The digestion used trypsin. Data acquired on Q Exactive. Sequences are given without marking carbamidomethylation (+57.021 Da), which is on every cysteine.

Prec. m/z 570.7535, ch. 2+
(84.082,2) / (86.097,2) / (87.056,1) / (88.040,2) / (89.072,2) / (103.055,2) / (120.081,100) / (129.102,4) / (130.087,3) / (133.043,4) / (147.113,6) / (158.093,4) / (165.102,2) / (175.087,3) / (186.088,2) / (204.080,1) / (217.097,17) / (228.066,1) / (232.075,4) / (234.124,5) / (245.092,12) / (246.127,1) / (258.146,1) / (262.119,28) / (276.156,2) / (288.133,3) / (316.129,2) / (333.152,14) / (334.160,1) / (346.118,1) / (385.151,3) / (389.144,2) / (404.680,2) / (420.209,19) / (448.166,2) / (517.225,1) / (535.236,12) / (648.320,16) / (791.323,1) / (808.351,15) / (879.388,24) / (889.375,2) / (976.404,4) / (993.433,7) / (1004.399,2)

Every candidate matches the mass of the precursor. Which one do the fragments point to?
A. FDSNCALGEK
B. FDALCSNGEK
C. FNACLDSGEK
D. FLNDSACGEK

Select C (FNACLDSGEK).

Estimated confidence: 0.99
Annotation: [(147.113, "y1"), (276.156, "y2"), (420.209, "y4"), (535.236, "y5"), (648.320, "y6"), (808.351, "y7"), (404.680, "y7(2+)"), (879.388, "y8"), (993.433, "y9"), (262.119, "b2"), (333.152, "b3"), (129.102, "y1-18"), (130.087, "y1-17"), (258.146, "y2-18"), (517.225, "y5-18"), (791.323, "y7-17"), (976.404, "y9-17"), (245.092, "b2-17"), (316.129, "b3-17"), (234.124, "a2"), (158.093, "internal NA-28"), (186.088, "internal NA"), (204.080, "internal AC-28"), (232.075, "internal AC"), (346.118, "internal NAC"), (84.082, "imm(K-17)"), (86.097, "imm(L/I)"), (87.056, "imm(N)"), (88.040, "imm(D)"), (120.081, "imm(F)"), (133.043, "imm(C(cam))")]